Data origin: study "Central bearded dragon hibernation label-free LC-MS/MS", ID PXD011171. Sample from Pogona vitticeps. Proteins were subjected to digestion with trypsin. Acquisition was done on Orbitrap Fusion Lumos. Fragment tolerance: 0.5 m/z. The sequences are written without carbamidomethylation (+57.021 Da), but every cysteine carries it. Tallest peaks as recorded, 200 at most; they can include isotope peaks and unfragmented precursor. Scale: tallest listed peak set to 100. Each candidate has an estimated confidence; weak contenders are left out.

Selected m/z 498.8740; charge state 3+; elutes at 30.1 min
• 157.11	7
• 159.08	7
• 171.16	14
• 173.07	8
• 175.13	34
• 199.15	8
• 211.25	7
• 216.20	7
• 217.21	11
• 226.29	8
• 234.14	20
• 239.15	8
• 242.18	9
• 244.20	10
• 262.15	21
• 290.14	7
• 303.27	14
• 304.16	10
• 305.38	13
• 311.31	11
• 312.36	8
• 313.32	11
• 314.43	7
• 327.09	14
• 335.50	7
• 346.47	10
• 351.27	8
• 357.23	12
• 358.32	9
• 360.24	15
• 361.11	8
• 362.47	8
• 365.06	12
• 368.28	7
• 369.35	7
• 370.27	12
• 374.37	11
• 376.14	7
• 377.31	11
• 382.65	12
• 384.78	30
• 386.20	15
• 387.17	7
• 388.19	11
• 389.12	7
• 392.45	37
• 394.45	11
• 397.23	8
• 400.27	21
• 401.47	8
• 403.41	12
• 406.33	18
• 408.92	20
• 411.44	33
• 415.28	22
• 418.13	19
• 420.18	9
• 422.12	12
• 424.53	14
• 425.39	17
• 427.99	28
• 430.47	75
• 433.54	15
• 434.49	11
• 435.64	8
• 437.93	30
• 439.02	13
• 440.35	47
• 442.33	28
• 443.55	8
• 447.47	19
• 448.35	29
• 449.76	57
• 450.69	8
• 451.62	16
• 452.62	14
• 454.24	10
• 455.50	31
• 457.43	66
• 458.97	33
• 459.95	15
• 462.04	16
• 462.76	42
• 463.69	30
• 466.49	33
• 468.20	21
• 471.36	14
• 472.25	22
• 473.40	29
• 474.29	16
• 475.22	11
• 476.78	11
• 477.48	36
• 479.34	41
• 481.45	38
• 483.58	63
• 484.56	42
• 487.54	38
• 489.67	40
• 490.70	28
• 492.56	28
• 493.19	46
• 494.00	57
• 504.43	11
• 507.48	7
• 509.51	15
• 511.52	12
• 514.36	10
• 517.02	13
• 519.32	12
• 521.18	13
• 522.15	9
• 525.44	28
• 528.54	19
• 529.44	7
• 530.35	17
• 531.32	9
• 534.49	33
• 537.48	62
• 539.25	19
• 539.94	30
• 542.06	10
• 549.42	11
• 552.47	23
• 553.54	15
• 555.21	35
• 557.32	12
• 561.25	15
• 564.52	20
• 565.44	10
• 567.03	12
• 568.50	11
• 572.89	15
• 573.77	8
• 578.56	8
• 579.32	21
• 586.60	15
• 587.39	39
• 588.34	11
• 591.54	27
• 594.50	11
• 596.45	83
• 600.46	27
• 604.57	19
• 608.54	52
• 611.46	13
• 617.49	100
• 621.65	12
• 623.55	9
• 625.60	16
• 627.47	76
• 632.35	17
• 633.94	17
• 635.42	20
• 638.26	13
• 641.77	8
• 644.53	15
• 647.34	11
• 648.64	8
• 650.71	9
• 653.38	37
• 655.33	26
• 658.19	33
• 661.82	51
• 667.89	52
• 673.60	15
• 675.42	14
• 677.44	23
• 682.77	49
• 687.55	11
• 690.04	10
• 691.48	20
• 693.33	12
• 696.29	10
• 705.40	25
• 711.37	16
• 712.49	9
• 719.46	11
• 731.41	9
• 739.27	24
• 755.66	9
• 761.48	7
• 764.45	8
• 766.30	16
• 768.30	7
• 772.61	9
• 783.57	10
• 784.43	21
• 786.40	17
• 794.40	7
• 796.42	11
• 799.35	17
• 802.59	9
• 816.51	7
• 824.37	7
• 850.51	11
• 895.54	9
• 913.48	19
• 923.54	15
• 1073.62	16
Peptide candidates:
* CTCCEMNVHKR, very high
Chemical formula: C56H95N21O19S4 | Monoisotopic mass: 1493.5996 Da | Error: +0.4 ppm | Intensity explained: 14% | Bond coverage: 10 of 10 | Source protein: Protein kinase C (PRKCG, A0A6J0TJ28) | Residues: 130-140 | Order not shown by the fragments: none
Marked peaks: y1-H2O 157.11; y1 175.13; b2 262.15; y2 303.27; y3 440.35; y7^2+ 457.43; p-H2O^3+ 493.19; y8^2+ 537.48; y4 539.25; y9^2+ 617.49; y5 653.38; y10^2+ 667.89; y6 784.43; y7 913.48; y8 1073.62